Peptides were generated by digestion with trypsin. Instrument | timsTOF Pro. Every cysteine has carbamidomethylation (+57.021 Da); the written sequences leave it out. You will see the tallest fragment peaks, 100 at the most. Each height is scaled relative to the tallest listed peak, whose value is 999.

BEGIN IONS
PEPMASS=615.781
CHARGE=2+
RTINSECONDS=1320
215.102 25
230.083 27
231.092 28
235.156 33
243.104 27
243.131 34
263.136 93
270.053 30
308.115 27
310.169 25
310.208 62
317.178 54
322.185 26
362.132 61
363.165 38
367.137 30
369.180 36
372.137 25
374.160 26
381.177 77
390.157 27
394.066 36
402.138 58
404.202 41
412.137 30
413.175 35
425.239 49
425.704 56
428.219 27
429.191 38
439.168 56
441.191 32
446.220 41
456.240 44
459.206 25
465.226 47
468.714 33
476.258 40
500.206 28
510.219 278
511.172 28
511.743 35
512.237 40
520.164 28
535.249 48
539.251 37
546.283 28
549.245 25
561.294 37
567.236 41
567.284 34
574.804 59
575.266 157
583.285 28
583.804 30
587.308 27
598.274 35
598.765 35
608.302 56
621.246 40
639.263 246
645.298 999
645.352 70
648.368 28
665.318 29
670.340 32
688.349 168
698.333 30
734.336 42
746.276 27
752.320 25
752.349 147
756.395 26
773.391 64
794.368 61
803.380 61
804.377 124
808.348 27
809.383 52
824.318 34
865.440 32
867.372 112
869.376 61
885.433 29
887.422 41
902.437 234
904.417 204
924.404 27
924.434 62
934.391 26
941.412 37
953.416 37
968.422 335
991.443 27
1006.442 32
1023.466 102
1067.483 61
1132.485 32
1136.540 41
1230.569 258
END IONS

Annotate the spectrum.
  263.136 b2
  317.178 y3-64
  363.165 y3-18
  381.177 y3
  446.220 y4-64
  459.206 TDIE internal
  510.219 y4
  575.266 y5-64
  621.246 y5-18
  639.263 y5
  688.349 y6-64
  734.336 y6-18
  752.349 y6
  803.380 y7-64
  867.372 y7
  904.417 y8-64
  968.422 y8
  1067.483 y9-64

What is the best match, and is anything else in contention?
  VYTDIEESM(ox)K, 0.99